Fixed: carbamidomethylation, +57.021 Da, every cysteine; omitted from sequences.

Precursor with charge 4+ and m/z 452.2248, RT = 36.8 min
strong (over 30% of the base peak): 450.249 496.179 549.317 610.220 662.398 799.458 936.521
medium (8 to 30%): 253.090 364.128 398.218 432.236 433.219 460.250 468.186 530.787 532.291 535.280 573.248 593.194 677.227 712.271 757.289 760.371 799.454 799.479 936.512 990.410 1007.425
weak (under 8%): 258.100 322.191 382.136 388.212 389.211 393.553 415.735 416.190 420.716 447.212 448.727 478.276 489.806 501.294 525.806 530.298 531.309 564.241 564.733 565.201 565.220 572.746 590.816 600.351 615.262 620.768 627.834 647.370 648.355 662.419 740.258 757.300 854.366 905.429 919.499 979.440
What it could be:
1) HDENNFIHHLVQFR [high]
Mods: none
Elemental formula: C81H116N26O22
Theoretical neutral mass: 1804.8757 Da
Bonds covered: 11 of 13
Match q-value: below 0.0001
Measured neutral mass: 1804.870 Da
Residues whose order the peaks leave open: H1-D2, F13-R14
Peak assignments: b2 (253.090) | y2 (322.191) | b3-H2O (364.128) | b3 (382.136) | int. IHH (388.212) | int. FIH (398.218) | y3-H2O (432.236) | y3-NH3 (433.219) | y3 (450.249) | y7-NH3(2+) (460.250) | a4 (468.186) | int. HLVQ (478.276) | b4 (496.179) | int. IHHL (501.294) | y4-NH3 (532.291) | int. FIHH (535.280) | y4 (549.317) | b9-NH3(2+) (564.241) | b9(2+) (572.746) | b5-NH3 (593.194) | b5 (610.220) | b10-NH3(2+) (620.768) | y5 (662.398) | b6-NH3 (740.258) | b6 (757.289) | y6 (799.458) | y7-NH3 (919.499) | y7 (936.512) | a8 (979.440) | b8-NH3 (990.410) | b8 (1007.425)

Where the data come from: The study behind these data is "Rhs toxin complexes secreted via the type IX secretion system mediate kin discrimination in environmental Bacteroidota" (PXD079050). The sample is from Chryseobacterium nematophagum. Sample details: material: culture supernatant (secreted proteins); genotype: wild type; time: overnight culture; extract: TCA precipitation. Proteins were cut into peptides with trypsin. Instrument | timsTOF HT.